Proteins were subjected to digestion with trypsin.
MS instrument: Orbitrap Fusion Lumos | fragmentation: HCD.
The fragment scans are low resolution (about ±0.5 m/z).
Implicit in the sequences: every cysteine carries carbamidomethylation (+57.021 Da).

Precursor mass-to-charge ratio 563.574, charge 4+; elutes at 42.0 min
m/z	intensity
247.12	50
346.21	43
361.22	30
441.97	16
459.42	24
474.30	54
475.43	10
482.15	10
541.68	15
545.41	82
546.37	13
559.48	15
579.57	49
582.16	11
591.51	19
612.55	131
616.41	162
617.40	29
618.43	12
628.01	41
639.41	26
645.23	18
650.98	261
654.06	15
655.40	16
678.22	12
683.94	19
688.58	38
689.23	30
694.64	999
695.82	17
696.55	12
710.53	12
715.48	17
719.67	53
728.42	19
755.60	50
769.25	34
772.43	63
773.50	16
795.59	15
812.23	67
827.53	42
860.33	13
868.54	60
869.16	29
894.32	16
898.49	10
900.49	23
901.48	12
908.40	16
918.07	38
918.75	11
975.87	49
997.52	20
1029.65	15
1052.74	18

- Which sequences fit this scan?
  GIMDVLIRVPKEQGVAALWR
Match confidence: 99%

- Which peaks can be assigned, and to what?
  {"y2": 361.22, "y3": 474.30, "y3+i": 475.43, "y4": 545.41, "y4+i": 546.37, "y5": 616.41, "y5+i": 617.40, "y11^2": 628.01, "y17^3": 650.98, "y18^3": 694.64, "y13^2": 755.60, "y7": 772.43, "y7+i": 773.50, "y14^2": 812.23, "y15^2": 868.54, "y8": 900.49, "y8+i": 901.48, "y16^2": 918.07, "y17^2": 975.87}

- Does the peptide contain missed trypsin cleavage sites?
  2 missed: after R8 and K11.

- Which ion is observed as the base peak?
  The ion at m/z 694.64 is y18^3, corresponding to the last 18 residues (MDVLIRVPKEQGVAALWR), charge 3+.

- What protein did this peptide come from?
  ADP/ATP translocase (Q17407), residues 57 to 76 (not unique: other genes encoding it, 1).

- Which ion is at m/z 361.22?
  The ion y2 gives the peak at m/z 361.22; it corresponds to the last 2 residues (WR), charge 1+.